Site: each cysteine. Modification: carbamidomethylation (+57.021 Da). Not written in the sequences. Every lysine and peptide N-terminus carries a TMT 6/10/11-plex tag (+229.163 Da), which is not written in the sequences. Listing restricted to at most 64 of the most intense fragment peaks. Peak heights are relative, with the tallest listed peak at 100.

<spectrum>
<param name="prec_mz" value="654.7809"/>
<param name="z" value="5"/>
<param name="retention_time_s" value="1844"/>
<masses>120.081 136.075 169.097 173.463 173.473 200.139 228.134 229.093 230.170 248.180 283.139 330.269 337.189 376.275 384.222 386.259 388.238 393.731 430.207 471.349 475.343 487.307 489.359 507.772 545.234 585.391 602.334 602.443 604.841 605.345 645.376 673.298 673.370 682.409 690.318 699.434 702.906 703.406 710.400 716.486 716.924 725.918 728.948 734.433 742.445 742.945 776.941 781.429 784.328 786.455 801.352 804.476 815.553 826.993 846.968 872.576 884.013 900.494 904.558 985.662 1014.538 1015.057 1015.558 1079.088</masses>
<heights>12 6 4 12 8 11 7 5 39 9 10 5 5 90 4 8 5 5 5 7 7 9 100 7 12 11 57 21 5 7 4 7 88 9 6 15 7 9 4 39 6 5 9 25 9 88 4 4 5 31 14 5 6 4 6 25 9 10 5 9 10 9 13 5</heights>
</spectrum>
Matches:
  ASVN[+0.9840]ALNNLKPANFDQQLGVNIIK [firm, 99%]
Formula: C138[13C]12H248N35[15N]3O42; Monoisotopic mass: 3268.8752 Da; Error: -2.2 ppm; Intensity explained: 80%; Backbone bonds with an ion: 19 of 23; Source protein: Mitochondrial heat shock protein 60-like protein (CTHT_0006080, G0RYB3); Residues the ladder does not order: A1-S2, L9-K10, P11-A12, F14-D15
Annotated peaks:
376.28	y_1 +K
489.36	y_2 +I
602.44	y_3 +I
716.49	y_4 +N
815.55	y_5 +V
872.58	y_6 +G
985.66	y_7 +L
388.24	b_2 +AS
487.31	b_3 +V
602.33	b_4 +N[+0.9840]
673.37	b_5 +A
786.46	b_6 +L
900.49	b_7 +N
1014.54	b_8 +N
742.95	b_10++ +LK
826.99	b_12++ +PA
884.01	b_13++ +N
1015.06	b_15++ +FD
1079.09	b_16++ +Q
471.35	y_2-H2O
734.43	b_10-NH3++
645.38	a_5
169.10	internal PA
200.14	internal LN-CO
228.13	internal LN
229.09	internal NN
283.14	internal PAN
384.22	internal LGVN
430.21	internal PANF
545.23	internal PANFD
585.39	internal NLK
699.43	internal NNLK
120.08	imm F
230.17	whole tag
1015.56	b_15++ isotope

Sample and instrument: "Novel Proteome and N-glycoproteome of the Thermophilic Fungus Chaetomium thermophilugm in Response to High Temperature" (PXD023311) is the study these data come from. Sampled organism(s): Thermochaetoides thermophila. Experimental condition: strain: CGMCC 3.17990; material: mycelium; medium: CCM medium; time: 3 days growth; temperature: 30, 50 and 55 °C mixed in one TMT set; fraction: 2. The sample was digested using trypsin. Mass spectrometer Q Exactive Plus, fragmentation HCD.